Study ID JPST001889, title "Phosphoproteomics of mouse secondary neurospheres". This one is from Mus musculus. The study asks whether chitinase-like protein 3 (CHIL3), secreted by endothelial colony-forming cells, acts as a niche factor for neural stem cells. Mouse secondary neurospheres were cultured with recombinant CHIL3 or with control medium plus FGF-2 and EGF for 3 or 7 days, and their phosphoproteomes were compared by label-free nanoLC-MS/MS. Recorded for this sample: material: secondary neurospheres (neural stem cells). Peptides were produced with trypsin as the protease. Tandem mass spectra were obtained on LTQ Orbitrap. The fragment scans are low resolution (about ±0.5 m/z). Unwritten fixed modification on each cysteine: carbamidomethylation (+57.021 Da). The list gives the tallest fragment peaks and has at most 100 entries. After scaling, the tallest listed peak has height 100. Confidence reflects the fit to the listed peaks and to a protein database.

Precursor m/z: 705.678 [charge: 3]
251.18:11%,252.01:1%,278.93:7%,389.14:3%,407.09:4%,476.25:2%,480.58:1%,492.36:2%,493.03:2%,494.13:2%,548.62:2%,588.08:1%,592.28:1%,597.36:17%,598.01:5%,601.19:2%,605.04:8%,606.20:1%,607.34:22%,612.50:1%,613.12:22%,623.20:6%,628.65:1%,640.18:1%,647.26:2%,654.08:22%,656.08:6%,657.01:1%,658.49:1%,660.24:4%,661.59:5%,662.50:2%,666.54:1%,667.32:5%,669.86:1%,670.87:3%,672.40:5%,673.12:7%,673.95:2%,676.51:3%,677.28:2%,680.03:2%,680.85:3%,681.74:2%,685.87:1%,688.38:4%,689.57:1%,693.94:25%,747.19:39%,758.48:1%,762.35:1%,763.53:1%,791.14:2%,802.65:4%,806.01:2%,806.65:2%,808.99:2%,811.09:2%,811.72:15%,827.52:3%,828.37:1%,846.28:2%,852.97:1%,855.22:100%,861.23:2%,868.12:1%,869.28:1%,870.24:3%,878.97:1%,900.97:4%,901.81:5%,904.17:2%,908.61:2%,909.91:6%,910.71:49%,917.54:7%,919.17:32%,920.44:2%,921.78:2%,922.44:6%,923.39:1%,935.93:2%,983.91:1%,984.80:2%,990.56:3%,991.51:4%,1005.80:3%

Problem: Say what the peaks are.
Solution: a2+ = 251.18, b2+ = 278.93, b3-H2O+ = 389.14, b3+ = 407.09, b4+ = 494.13, y10++ = 597.36, b5-H2O+ or y11-H3PO4++ = 605.04, y16-H2O+++ or y16-NH3+++ = 607.34, y16+++ = 613.12, b5+ = 623.20, y11++ = 654.08, y6+ = 660.24, b6+ = 693.94, y13++ = 747.19, y15-H3PO4++ = 806.01, y14++ = 811.72, y7+ = 827.52, y7+ M+1 = 828.37, y15++ = 855.22, y16++ = 919.17, b8+ = 922.44, b8+ M+1 = 923.39

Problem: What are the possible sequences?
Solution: DYQSEADLPIRS[Phospho]PFGIVK, probability 0.99

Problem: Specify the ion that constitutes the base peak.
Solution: What appears at m/z 855.22 is y15++, namely the last 15 residues (SEADLPIRSPFGIVK), charge 2+.